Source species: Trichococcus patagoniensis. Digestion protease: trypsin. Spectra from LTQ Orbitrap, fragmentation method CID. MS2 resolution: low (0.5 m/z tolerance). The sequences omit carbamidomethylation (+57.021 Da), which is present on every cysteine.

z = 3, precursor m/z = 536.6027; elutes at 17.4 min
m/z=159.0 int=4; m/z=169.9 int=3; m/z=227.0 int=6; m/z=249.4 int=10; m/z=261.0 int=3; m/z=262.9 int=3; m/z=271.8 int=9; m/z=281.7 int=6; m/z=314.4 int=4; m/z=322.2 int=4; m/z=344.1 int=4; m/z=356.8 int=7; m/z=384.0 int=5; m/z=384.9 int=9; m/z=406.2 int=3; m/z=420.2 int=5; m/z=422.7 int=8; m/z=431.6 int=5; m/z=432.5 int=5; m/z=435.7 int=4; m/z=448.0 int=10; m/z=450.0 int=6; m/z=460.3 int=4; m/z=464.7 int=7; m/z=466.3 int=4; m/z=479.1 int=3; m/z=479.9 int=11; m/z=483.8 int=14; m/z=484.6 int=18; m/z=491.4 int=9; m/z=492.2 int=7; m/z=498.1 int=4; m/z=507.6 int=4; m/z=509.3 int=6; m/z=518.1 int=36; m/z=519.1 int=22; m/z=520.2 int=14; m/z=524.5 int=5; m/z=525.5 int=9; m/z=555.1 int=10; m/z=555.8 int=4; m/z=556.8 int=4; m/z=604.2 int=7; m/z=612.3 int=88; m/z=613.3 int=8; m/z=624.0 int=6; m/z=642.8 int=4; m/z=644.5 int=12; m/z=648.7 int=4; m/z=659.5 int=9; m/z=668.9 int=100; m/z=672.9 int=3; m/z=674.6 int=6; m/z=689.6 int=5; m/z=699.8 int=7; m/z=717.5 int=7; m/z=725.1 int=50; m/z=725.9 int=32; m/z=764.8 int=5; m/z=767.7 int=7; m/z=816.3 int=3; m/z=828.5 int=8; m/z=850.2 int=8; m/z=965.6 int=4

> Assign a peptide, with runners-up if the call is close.
SALLNGSKGM(+15.99)DEEIK (prob. 99%)

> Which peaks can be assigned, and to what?
- 159.0: b2
- 271.8: b3
- 384.9: b4
- 518.1: y4
- 555.1: y10²⁺
- 612.3: y11²⁺
- 668.9: y12²⁺
- 674.6: b13²⁺
- 725.1: y13²⁺

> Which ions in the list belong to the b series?
b2, b3, b4 and b13.

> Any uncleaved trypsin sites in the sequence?
Missed cleavage count: 1; located after K8.